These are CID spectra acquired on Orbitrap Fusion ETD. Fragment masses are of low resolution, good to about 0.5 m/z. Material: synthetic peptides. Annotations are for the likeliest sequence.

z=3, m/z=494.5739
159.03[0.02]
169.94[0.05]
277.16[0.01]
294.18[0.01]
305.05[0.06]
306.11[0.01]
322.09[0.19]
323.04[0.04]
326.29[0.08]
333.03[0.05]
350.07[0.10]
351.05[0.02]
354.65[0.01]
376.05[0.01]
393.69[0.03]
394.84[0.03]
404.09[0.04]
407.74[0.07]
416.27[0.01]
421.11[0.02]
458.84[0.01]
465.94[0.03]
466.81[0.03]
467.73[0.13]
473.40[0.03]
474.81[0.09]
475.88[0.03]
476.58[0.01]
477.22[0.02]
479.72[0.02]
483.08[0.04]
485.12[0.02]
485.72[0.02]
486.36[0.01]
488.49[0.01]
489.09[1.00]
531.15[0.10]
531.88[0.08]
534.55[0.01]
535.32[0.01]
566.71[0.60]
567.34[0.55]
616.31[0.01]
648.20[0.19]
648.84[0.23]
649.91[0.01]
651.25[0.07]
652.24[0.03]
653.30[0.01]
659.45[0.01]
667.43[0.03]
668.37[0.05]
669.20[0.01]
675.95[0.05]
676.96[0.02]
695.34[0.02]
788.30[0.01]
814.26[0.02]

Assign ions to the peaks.
y5	651.25
y5^2	326.29
y7^2 +C(cam)H	474.81
y8^2 +I	531.15
y9^2 +A	566.71
y10^2 +Y	648.20
b2 +WY	350.07
b3 +A	421.11
b10^2	668.37
a2	322.09
b2 isotope	351.05
y5 isotope	652.24

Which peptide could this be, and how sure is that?
WYAIC(cam)HPLM(ox)FK (0.99)

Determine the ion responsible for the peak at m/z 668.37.
What appears at m/z 668.37 is b10^2, namely the first 10 residues (WYAICHPLMF), charge 2+.

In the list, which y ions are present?
y5, y7, y8, y9 and y10.